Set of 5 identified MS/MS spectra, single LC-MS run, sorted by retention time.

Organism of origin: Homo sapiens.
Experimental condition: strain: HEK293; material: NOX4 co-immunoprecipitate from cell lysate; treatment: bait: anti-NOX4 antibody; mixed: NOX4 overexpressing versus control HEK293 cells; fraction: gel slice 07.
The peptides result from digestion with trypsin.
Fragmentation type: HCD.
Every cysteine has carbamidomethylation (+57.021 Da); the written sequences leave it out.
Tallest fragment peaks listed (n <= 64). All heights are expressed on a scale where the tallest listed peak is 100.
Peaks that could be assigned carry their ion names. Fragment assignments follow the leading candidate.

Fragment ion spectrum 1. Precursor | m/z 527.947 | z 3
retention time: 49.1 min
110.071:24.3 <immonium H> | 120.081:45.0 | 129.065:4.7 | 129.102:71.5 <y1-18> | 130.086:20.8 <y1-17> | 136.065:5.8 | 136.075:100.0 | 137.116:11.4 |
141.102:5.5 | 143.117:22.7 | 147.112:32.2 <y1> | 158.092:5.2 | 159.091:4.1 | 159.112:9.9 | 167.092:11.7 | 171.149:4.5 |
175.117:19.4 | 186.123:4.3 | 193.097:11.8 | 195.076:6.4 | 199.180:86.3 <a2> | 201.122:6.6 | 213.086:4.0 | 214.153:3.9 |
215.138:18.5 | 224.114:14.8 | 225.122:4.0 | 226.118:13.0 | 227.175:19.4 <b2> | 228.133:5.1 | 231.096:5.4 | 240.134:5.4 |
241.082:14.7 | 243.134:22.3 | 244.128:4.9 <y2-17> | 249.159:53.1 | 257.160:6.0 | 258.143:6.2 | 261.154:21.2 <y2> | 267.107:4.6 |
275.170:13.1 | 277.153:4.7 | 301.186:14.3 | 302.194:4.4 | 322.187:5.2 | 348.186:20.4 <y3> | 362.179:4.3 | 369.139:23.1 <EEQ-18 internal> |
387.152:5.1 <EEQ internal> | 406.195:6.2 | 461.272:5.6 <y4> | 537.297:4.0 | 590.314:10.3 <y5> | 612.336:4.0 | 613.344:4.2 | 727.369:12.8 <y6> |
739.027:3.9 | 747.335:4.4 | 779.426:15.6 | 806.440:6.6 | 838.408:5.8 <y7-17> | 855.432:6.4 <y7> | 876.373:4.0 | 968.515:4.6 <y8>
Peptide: LLEEQLQHEISNK isolated at M+1
Conf.: strong, 90%
Share of listed intensity explained: 40%
Bonds covered: 9 of 12
Species: Homo sapiens

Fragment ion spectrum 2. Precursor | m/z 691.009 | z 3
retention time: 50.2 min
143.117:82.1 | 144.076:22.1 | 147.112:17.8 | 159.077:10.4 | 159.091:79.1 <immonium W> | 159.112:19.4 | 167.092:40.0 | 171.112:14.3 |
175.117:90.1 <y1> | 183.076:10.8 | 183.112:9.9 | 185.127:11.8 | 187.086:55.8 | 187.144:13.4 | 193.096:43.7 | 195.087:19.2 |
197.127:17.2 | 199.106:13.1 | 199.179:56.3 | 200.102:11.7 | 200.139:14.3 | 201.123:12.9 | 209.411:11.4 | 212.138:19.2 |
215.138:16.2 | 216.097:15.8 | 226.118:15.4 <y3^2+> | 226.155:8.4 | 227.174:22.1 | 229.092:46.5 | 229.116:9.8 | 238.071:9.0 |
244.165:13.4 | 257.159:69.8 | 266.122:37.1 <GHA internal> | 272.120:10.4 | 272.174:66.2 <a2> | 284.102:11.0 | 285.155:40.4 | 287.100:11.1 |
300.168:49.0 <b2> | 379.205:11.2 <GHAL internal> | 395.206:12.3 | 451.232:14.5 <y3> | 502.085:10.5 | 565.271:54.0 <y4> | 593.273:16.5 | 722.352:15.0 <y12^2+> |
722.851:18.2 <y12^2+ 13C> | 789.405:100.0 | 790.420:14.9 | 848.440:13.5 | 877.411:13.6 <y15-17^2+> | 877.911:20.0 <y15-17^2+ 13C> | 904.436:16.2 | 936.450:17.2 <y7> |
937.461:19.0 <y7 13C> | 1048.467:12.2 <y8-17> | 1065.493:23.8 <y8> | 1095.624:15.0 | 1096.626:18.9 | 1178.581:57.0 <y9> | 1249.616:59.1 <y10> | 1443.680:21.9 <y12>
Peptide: LWNNVGHALENEKNFER isolated at M+1
Conf.: strong, 90%
Share of listed intensity explained: 40%
Bonds covered: 9 of 16
Species: Homo sapiens

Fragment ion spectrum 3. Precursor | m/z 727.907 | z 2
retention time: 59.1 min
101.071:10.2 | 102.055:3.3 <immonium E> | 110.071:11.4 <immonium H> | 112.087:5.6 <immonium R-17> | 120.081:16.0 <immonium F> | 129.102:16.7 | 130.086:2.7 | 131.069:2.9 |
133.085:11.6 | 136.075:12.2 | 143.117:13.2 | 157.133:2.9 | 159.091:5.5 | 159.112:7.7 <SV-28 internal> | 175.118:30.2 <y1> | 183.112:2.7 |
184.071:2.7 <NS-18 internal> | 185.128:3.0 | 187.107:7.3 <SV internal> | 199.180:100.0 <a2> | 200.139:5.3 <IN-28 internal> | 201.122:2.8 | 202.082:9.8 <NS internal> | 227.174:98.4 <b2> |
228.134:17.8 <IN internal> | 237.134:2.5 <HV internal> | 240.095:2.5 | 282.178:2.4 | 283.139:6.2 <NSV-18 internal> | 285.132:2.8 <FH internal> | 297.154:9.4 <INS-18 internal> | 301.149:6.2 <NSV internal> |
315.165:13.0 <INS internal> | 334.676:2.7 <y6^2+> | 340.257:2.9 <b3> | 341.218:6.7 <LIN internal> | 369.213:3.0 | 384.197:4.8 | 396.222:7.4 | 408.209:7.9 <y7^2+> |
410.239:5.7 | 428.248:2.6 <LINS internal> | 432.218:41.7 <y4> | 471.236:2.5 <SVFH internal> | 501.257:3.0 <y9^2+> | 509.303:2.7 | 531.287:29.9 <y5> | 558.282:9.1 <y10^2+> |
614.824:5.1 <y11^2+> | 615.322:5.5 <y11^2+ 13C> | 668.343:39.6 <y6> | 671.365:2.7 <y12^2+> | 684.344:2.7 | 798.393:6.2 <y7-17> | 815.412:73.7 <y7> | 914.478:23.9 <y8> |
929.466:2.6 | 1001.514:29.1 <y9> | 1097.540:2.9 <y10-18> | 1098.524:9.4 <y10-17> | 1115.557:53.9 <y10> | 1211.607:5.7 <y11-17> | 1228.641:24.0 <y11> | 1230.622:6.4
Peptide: LLINSVFHVGAER
Conf.: very strong, 99%
Share of listed intensity explained: 85%
Bonds covered: 10 of 12
Species: Homo sapiens

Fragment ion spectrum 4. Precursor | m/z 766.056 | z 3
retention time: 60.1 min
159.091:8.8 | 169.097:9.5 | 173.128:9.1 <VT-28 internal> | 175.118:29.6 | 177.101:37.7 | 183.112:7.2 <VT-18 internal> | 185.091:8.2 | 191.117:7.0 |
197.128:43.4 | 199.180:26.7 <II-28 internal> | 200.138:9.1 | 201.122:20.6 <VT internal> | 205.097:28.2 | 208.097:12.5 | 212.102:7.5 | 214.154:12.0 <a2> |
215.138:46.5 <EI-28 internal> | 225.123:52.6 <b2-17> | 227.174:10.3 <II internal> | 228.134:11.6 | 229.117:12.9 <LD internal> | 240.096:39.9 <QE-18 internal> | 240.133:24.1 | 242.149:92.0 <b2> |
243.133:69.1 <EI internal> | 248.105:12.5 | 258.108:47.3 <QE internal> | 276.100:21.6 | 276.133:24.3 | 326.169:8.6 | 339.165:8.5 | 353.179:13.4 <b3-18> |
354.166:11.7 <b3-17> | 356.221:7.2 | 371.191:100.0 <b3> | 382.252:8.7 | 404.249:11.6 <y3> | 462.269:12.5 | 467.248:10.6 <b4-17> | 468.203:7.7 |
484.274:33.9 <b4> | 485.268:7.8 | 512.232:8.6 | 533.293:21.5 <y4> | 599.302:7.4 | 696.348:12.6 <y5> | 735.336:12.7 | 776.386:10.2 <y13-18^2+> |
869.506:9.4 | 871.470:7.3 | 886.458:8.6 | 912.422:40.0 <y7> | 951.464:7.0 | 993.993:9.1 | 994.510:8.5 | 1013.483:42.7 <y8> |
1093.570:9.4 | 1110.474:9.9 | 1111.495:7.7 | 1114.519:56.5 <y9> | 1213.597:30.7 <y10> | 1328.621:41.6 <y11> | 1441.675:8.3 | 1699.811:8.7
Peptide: IQEIIEQLDVTTSEYEKEK isolated at M+1
Conf.: strong, 90%
Share of listed intensity explained: 65%
Bonds covered: 11 of 18
Species: Homo sapiens

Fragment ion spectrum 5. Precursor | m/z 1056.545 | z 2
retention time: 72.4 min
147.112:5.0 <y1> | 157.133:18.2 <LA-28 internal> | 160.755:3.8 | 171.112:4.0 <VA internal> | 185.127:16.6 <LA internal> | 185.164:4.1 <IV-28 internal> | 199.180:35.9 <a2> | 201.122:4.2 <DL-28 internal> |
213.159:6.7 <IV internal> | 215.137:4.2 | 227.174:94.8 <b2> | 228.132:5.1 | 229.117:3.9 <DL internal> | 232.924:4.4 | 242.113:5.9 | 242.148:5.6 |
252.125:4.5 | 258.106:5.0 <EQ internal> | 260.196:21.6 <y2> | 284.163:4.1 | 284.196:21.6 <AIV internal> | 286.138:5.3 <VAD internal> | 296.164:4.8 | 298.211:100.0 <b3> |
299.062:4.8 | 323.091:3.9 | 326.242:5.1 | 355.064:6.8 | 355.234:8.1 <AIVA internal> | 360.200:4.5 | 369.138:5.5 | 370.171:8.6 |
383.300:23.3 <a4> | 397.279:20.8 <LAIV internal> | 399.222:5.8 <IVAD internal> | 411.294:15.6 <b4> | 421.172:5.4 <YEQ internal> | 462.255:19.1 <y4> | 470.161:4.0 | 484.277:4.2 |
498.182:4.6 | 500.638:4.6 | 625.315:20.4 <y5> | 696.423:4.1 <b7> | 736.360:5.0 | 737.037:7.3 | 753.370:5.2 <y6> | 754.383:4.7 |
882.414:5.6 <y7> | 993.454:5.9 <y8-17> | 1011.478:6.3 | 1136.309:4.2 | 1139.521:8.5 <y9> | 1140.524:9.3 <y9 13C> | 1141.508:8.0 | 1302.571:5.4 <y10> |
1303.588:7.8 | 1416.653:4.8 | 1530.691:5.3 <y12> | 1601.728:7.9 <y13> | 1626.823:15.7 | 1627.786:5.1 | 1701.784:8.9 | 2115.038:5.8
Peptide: LLAIVADLYEQEQYSDLK isolated at M+1
Conf.: strong, 90%
Share of listed intensity explained: 74%
Bonds covered: 14 of 17
Species: Homo sapiens